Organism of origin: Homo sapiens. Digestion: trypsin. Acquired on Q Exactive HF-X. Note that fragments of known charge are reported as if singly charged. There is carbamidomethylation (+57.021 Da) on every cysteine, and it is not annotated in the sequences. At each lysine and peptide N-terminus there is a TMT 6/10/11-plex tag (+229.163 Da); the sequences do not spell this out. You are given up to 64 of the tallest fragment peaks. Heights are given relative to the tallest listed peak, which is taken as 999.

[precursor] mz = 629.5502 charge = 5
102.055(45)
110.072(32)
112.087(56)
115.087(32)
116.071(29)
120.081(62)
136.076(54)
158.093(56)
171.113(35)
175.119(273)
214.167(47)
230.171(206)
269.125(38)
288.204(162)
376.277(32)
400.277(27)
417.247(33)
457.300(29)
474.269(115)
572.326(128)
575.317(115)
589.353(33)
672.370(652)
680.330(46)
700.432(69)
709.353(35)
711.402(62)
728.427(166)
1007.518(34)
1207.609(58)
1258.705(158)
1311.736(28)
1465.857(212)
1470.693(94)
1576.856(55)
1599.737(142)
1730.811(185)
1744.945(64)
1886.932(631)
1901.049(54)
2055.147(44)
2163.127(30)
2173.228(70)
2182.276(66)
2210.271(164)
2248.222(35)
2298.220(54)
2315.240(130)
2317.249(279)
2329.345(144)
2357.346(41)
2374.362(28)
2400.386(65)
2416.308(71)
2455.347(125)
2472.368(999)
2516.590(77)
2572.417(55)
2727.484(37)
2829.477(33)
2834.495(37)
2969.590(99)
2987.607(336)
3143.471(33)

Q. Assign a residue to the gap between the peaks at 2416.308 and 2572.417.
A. Gap: 156.109 | Match: arginine (R) | Residue mass: 156.101

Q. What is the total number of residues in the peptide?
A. Residue count: 22.

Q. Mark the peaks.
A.
- immonium E, 102.055
- immonium R-NH3, 112.087
- immonium F, 120.081
- y1-NH3, 158.093
- int LG, 171.113
- y1, 175.119
- tag ion, 230.171
- b2, 400.277
- y3, 417.247
- b3, 457.300
- y4, 474.269
- b4, 572.326
- y5, 575.317
- y6, 672.370
- a5, 700.432
- b5-NH3, 711.402
- b5, 728.427
- b10, 1465.857
- a14, 2182.276
- b14, 2210.271
- y15, 2248.222
- a15, 2329.345
- b15, 2357.346
- y17, 2416.308
- b16-NH3, 2455.347
- b16, 2472.368
- y18, 2572.417
- b19, 2727.484

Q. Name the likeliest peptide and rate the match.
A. GLGDRPAPKDKWSNFDPTGLER
Match confidence: 0.99

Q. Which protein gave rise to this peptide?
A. ATPase family AAA domain-containing protein 3A (ATAD3A, Q9NVI7), residues 36 to 57 (not unique: other genes encoding it, 1).